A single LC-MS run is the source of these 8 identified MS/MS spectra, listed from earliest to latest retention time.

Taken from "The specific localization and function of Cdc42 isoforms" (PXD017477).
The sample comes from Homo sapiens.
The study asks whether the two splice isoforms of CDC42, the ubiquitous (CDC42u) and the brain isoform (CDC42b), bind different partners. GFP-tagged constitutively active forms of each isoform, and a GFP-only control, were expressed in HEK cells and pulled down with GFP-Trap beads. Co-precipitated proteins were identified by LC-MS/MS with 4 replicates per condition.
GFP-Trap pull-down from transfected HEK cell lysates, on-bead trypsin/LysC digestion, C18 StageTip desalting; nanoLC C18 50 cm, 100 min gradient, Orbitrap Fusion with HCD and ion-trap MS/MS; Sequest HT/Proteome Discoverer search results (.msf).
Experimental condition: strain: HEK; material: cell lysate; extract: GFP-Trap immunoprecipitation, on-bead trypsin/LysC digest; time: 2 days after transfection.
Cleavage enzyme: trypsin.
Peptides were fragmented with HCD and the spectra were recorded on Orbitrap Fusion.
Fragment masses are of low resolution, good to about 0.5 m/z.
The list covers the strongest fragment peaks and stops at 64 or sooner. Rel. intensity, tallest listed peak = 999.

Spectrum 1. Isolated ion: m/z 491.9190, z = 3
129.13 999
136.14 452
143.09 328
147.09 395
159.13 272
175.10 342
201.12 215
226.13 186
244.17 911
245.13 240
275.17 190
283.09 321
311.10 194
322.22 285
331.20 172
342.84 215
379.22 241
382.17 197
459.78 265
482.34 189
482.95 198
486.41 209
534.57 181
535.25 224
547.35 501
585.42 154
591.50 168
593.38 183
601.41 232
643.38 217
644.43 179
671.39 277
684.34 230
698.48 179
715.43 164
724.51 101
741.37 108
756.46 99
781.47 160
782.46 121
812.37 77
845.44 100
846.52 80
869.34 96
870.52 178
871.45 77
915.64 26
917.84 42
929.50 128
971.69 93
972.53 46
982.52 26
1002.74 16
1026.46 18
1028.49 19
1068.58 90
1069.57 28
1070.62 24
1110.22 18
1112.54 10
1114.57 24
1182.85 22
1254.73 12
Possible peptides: {"KYNPTWHCIVGR": "fairly confident"}
Fragment matches:
  136.14 imm. Y
  159.13 imm. W
  175.10 y1
  275.17 b2-NH3
  331.20 y3
  342.84 y6++
  382.17 b9+++
  486.41 y8++
  535.25 y9++
  547.35 y5
  684.34 y6
  870.52 y7
  871.45 y7 M+1
  1068.58 y9
  1069.57 y9 M+1
  1182.85 y10

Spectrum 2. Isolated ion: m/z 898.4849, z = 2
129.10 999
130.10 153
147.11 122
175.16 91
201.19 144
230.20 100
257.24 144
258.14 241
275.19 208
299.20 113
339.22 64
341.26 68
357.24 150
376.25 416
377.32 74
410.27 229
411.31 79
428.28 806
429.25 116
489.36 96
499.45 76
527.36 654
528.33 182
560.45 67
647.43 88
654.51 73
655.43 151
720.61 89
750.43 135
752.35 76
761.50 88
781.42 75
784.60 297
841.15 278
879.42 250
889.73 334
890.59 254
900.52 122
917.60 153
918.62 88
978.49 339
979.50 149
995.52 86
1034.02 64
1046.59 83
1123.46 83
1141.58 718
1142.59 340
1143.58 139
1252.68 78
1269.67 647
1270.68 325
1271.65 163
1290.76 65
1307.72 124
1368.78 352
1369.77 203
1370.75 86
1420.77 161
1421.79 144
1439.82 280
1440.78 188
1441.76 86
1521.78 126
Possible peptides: {"DLKAVKYVECSALTQK": "fairly confident"}
Fragment matches:
  129.10 y1-H2O
  147.11 y1
  201.19 a2
  257.24 y2-H2O
  258.14 y2-NH3
  275.19 y2
  339.22 b3-H2O
  357.24 b3
  376.25 y3
  377.32 y3 M+1
  410.27 b4-H2O
  428.28 b4
  429.25 b4 M+1
  489.36 y4
  499.45 a5
  527.36 b5
  528.33 b5 M+1
  560.45 y5
  647.43 y6
  654.51 b12++
  655.43 b6
  720.61 y13++
  750.43 y7
  761.50 b14++
  784.60 y14++
  841.15 y15++
  879.42 y8
  889.73 p-H2O++
  900.52 b8-NH3
  917.60 b8
  918.62 b8 M+1
  978.49 y9
  979.50 y9 M+1
  1046.59 b9
  1141.58 y10
  1142.59 y10 M+1
  1252.68 y11-NH3
  1269.67 y11
  1270.68 y11 M+1
  1290.76 b12-NH3
  1307.72 b12
  1368.78 y12
  1369.77 y12 M+1
  1420.77 b13
  1439.82 y13
  1440.78 y13 M+1
  1521.78 b14

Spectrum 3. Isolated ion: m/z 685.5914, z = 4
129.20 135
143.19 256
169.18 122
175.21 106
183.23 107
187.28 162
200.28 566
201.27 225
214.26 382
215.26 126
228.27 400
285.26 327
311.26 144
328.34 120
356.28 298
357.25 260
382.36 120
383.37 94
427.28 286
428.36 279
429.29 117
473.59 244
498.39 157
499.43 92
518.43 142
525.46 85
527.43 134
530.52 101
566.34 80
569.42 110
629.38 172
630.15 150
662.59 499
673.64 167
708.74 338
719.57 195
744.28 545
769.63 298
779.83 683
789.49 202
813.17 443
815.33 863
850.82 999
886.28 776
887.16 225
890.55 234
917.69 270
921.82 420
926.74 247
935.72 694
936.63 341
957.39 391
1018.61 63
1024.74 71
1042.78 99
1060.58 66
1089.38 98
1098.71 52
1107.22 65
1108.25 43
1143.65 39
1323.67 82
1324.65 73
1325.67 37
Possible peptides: {"NLEAVETLGSTSTICSDKTGTLTQNR": "fairly confident"}
Fragment matches:
  175.21 y1
  200.28 a2
  228.27 b2
  518.43 y4
  527.43 b5
  662.59 y12++
  708.74 b14++
  769.63 y14++
  789.49 y7
  813.17 y15++
  890.55 y8
  926.74 y18-H2O++
  935.72 y18++
  1018.61 y9
  1042.78 y20++
  1107.22 y21++
  1323.67 y12
  1324.65 y12 M+1

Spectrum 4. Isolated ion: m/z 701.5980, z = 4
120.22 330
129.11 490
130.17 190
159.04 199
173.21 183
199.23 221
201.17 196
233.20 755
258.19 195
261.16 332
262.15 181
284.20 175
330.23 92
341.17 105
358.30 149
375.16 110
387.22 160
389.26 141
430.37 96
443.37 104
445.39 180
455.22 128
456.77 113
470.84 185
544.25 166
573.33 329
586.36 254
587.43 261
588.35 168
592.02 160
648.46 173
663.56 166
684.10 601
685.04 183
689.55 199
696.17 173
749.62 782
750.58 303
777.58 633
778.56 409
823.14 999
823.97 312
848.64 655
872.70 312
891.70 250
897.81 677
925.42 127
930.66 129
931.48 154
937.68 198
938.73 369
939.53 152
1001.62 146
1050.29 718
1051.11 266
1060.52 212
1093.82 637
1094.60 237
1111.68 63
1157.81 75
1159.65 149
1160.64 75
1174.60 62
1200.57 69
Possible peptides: {"IFNDKSPEEVFMAIRNPLEWHCK": "fairly confident"}
Fragment matches:
  120.22 imm. F
  129.11 y1-H2O
  159.04 imm. W
  233.20 a2
  261.16 b2
  375.16 b3
  387.22 y3
  573.33 y4
  592.02 y9++
  648.46 y10++
  684.10 y11++
  749.62 y12++
  823.14 y13++
  848.64 y21+++
  872.70 y14++
  897.81 y22+++
  931.48 b8
  1001.62 y16++
  1050.29 y17++
  1060.52 b9
  1093.82 y18++
  1157.81 y19++
  1159.65 b10
  1160.64 b10 M+1

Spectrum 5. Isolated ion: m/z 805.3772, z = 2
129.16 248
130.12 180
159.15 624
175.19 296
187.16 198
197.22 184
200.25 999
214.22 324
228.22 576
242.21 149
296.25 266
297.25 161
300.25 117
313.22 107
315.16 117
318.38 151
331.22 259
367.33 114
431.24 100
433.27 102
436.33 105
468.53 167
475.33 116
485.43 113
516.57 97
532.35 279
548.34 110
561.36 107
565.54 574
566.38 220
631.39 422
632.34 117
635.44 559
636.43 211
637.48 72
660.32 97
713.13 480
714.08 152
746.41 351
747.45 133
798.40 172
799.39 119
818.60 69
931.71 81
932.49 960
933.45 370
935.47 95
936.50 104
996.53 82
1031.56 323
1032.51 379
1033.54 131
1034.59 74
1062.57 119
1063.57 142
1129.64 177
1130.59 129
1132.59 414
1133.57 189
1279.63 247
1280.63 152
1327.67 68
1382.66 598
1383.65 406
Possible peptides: {"NICFTVWDVGGQDR": "fairly confident"}
Fragment matches:
  159.15 imm. W
  175.19 y1
  200.25 a2
  228.22 b2
  313.22 b3-H2O
  331.22 b3
  475.33 y4
  516.57 y9++
  532.35 y5
  561.36 b5-H2O
  631.39 y6
  632.34 y6 M+1
  660.32 b6-H2O
  746.41 y7
  747.45 y7 M+1
  932.49 y8
  933.45 y8 M+1
  1031.56 y9
  1132.59 y10
  1133.57 y10 M+1
  1279.63 y11
  1280.63 y11 M+1
  1382.66 y12
  1383.65 y12 M+1

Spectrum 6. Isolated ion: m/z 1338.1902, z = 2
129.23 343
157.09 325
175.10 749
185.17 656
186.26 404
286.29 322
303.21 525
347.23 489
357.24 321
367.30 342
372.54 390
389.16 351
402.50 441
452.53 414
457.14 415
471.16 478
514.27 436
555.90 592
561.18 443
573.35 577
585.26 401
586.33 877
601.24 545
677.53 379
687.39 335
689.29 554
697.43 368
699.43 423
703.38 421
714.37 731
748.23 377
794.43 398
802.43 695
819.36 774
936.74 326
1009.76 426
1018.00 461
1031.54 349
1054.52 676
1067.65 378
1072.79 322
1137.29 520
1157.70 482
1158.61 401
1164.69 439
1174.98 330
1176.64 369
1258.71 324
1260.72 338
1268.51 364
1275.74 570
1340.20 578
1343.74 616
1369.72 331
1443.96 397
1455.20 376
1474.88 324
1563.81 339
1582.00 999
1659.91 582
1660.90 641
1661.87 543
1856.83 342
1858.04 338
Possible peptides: {"LGNNCVFAPADVTSEKDVQTALALAK": "fairly confident"}
Fragment matches:
  402.50 y4
  586.33 y6
  601.24 b6
  687.39 y7
  748.23 b7
  819.36 b8
  1157.70 y11
  1158.61 y11 M+1
  1474.88 y14
  1856.83 y18

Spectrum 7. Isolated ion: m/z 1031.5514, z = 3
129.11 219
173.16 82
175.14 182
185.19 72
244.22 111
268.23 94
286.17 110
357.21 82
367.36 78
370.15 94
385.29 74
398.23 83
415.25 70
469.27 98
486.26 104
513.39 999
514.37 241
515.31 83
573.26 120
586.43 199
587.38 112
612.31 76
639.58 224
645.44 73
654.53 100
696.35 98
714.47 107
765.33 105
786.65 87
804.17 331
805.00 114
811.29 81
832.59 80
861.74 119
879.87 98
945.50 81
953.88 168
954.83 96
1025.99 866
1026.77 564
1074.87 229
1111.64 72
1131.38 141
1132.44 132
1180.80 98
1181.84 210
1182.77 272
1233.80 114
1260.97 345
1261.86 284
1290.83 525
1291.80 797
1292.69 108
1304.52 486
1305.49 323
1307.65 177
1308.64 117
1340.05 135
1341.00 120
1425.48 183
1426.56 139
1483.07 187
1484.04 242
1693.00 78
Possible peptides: {"KDGNASGTTLLEALDCILPPTRPTDKPLR": "fairly confident"}
Fragment matches:
  175.14 y1
  244.22 b2
  367.36 y3-H2O
  385.29 y3
  398.23 b4-NH3
  415.25 b4
  469.27 b5-NH3
  486.26 b5
  513.39 y4
  514.37 y4 M+1
  573.26 b6
  612.31 b7-H2O
  639.58 y11++
  786.65 b16-H2O++
  804.17 y14++
  832.59 b9
  861.74 y15++
  945.50 b10
  953.88 y17++
  1025.99 p-H2O+++
  1074.87 y19++
  1131.38 y20++
  1180.80 y10
  1181.84 y21++
  1182.77 b23++
  1260.97 y23++
  1290.83 b25++
  1304.52 y24++
  1340.05 y25++
  1425.48 y27++
  1483.07 y28++

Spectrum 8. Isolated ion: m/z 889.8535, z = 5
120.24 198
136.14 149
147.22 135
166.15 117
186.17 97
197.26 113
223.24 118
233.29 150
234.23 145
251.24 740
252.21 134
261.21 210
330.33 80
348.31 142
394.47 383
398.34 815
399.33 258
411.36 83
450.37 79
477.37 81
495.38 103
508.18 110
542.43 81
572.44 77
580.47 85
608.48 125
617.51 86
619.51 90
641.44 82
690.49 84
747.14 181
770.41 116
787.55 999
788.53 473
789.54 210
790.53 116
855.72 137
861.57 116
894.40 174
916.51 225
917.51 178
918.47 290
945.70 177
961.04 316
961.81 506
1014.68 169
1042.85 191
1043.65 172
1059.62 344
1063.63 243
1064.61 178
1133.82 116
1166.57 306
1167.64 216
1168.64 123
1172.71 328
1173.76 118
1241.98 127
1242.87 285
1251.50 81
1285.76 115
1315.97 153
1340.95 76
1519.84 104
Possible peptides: {"IHFPLATYAPVISAEKAYHEQLTVAEITNACFEPANQMVK": "fairly confident"}
Fragment matches:
  120.24 imm. F
  136.14 imm. Y
  147.22 y1
  223.24 a2
  233.29 b2-H2O
  251.24 b2
  394.47 y7++
  398.34 b3
  399.33 b3 M+1
  477.37 b4-H2O
  495.38 b4
  508.18 b9++
  580.47 a5
  608.48 b5
  619.51 y5 or y11++
  690.49 y6
  747.14 b20+++
  770.41 y7-NH3
  787.55 y7
  788.53 y7 M+1
  894.40 b24+++
  916.51 y8
  961.04 b26+++
  1014.68 b9
  1063.63 y9
  1064.61 y9 M+1
  1166.57 y10
  1167.64 y10 M+1
  1340.95 b24++